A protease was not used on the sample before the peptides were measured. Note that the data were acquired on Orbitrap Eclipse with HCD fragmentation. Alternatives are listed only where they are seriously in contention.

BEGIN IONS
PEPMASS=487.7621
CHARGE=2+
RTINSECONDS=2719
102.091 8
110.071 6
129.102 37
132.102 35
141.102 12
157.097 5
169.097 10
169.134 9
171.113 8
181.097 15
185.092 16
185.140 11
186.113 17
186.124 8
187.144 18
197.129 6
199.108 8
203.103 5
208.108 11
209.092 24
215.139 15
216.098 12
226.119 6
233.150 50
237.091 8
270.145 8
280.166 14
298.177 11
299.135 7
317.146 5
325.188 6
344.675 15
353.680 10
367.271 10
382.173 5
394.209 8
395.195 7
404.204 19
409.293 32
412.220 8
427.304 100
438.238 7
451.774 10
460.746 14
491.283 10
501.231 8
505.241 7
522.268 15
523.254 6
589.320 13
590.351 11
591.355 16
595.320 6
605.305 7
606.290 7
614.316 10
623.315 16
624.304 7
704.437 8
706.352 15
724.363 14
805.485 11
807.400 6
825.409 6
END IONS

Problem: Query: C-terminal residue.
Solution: Residue: leucine or isoleucine (L/I).

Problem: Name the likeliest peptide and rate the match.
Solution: QPVSQTTTL [almost certain]

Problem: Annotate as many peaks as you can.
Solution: 132.102 [y1]; 208.108 [b2-H2O]; 209.092 [b2-NH3]; 215.139 [y2-H2O]; 226.119 [b2]; 233.150 [y2]; 299.135 [SQT-H2O internal]; 317.146 [SQT internal]; 325.188 [b3]; 394.209 [b4-H2O]; 395.195 [b4-NH3]; 412.220 [b4]; 522.268 [b5-H2O]; 523.254 [b5-NH3]; 614.316 [PVSQTT internal]; 623.315 [b6-H2O]; 624.304 [b6-NH3]; 724.363 [b7-H2O]; 825.409 [b8-H2O]

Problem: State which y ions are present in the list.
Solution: y1 and y2.

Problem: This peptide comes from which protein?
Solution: Prostacyclin synthase (PTGIS, Q16647), residues 322 to 330.

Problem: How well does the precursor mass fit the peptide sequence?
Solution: The expected m/z is 487.7613, making the error +1.7 ppm.